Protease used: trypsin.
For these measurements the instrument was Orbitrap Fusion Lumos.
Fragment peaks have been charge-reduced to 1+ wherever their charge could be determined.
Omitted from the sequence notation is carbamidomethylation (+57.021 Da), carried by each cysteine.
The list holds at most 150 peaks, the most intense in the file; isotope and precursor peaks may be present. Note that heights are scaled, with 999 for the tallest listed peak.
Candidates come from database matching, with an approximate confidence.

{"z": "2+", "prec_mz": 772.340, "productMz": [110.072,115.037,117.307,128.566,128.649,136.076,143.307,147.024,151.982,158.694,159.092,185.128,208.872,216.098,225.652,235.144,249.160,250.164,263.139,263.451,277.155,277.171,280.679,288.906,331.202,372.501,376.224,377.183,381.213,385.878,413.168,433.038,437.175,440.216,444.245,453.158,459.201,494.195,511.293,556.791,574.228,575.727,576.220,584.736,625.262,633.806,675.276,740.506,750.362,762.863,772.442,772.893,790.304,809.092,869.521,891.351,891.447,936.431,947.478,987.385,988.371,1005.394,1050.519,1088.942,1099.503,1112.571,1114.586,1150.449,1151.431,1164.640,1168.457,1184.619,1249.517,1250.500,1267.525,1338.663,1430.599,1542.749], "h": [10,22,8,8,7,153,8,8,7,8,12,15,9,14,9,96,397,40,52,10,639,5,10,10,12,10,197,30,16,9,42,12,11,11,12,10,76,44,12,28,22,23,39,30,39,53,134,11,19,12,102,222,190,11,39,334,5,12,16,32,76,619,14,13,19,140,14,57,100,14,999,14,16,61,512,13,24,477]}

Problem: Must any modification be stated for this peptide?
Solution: Yes, as follows: a heavy SILAC label on R12.

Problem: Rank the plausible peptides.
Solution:
1. LYVYNTDTDNCR[Label:13C(6)15N(4)] (confidence 99%)

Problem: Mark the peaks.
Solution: y9 (1168.457) | b2 (277.155) | y8 (1005.394) | y10 (1267.525) | a2 (249.160) | y7 (891.351) | b3 (376.224) | y6 (790.304) | imm(Y) (136.076) | y5 (675.276) | y9-17 (1151.431) | int YV-28 (235.144) | y8-17 (988.371) | y3 (459.201) | y10-17 (1250.500) | y9-18 (1150.449) | int YV (263.139) | y8-18^2+ (494.195) | a2 M+1 (250.164) | y9-17^2+ (576.220) | y10-18^2+ (625.262) | y8-18 (987.385) | int VYN (377.183) | y9^2+ (584.736) | y11 (1430.599) | y9-18^2+ (575.727) | y4 (574.228) | y10-18 (1249.517) | y1 (185.128) | int NT (216.098) | y7-18^2+ (437.175)

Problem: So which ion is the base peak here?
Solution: The ion y9 gives the peak at m/z 1168.457; it corresponds to the last 9 residues (YNTDTDNCR), charge 1+.

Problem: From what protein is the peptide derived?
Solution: Golgi reassembly-stacking protein 2 (GORASP2, Q9H8Y8), residues 163 to 174.

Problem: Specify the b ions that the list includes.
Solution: b2 and b3.

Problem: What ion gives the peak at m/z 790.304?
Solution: m/z 790.304 represents y6, namely the last 6 residues (DTDNCR), charge 1+.